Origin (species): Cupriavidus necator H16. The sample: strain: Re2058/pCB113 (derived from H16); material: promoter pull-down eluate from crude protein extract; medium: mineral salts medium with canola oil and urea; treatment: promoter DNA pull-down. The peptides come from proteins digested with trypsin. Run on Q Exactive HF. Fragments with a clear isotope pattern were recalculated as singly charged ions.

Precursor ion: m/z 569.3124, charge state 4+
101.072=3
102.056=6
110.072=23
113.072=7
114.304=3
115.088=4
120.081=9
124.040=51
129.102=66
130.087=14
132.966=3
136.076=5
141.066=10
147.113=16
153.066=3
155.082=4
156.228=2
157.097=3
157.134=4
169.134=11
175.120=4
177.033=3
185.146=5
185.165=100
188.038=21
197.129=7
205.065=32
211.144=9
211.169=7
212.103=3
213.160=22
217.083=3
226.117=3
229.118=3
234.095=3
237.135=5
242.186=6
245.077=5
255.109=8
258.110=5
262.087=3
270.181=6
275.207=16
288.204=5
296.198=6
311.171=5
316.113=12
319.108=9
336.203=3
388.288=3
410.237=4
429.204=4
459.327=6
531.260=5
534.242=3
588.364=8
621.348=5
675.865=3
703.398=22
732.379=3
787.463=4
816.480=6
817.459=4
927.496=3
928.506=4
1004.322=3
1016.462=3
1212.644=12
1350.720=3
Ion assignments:
101.072  imm. Q
102.056  imm. E
110.072  imm. H
129.102  y1-H2O+
130.087  y1-NH3+
147.113  y1+
185.165  a2+
212.103  internal GGP
213.160  b2+
242.186  a3+
270.181  b3+
275.207  y2+
296.198  internal PVV
311.171  internal NPV
316.113  internal DEA
319.108  internal GM(+15.99)N
336.203  internal VVH
388.288  y3+
410.237  internal NPVV
459.327  y4+
531.260  b5+
588.364  y5+
703.398  y6+
816.480  y7+
1212.644  y12+
Putative peptide: LVGM(+15.99)NPVVVHGGGPQIDEALKK
Match probability: 99%
Other candidates: none
PTMs: oxidation on M4
Chemical formula: C100H168N28O30S
Precursor mass error: +0.1 ppm
Intensity explained: 57%
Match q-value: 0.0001
From protein: Acetylglutamate kinase (argB, Q0KF61)
Residues: 67-88
Organism: Cupriavidus necator